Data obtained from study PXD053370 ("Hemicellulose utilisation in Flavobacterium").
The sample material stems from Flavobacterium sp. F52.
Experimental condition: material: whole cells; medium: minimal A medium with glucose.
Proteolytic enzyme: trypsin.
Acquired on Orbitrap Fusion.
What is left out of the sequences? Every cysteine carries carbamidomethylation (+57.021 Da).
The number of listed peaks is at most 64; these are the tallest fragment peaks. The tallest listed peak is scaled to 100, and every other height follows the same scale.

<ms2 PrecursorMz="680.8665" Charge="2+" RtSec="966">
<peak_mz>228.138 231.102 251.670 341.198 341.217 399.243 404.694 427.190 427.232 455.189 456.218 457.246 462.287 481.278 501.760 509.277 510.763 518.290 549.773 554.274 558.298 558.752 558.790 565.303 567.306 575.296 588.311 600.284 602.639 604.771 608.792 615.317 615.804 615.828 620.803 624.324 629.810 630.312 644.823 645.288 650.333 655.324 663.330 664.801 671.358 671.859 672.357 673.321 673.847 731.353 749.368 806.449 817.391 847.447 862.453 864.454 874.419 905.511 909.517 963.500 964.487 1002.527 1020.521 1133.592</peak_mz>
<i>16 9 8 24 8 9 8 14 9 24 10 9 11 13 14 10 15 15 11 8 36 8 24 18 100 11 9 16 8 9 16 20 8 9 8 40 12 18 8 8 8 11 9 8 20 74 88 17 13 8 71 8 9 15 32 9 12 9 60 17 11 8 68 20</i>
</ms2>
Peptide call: LNIGTIGHVDHGK, probability 99%
Intensity explained: 55% | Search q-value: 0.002 | Peptide ends: one end was not made by the enzyme | Stretches of unproven order: G7-H8, D10-K13
Annotated peaks:
341.22,b3
456.22,y4
481.28,b5-H2O
501.76,y10-H2O 2+
510.76,y10 2+
558.30,y11-H2O 2+
558.79,y11-NH3 2+
567.31,y11 2+
615.32,y12-H2O 2+
624.32,y12 2+
671.86,parent-H2O 2+
672.36,parent-NH3 2+
731.35,y7-H2O
749.37,y7
806.45,b8
862.45,y8
905.51,b9
963.50,y9
1002.53,b10-H2O
1020.52,y10
1133.59,y11